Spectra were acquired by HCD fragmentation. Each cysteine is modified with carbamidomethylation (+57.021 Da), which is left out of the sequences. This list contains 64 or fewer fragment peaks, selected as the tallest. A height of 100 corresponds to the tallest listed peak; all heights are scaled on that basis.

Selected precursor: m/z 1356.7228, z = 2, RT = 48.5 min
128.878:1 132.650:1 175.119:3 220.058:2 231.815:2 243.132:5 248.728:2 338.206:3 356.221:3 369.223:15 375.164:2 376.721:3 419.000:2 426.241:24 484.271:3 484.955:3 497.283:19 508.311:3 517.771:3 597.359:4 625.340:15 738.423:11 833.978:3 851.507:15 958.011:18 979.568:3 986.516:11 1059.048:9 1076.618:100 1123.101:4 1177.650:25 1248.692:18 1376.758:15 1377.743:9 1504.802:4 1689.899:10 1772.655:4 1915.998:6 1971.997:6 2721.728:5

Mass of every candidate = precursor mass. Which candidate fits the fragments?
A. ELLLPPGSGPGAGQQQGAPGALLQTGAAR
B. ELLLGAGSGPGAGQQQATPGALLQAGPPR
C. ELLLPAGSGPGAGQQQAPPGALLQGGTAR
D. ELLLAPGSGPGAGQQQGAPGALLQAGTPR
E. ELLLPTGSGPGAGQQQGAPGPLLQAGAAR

Best fit: B
Matched ions (b and y): 3 for A, 20 for B, 4 for C, 4 for D and 3 for E.

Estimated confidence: secure
Peak labels: y(1) at 175.119, y(3) at 369.223, y(4) at 426.241, y(5) at 497.283, y(6) at 625.340, y(7) at 738.423, y(8) at 851.507, y(10) at 979.568, y(11) at 1076.618, y(12) at 1177.650, y(13) at 1248.692, y(14) at 1376.758, y(15) at 1504.802, y(17) at 1689.899, y(20)²⁺ at 958.011, y(21) at 1971.997, y(21)²⁺ at 986.516, b(2) at 243.132, b(3) at 356.221, b(6) at 597.359, b(3)-H2O at 338.206, b(5)-H2O at 508.311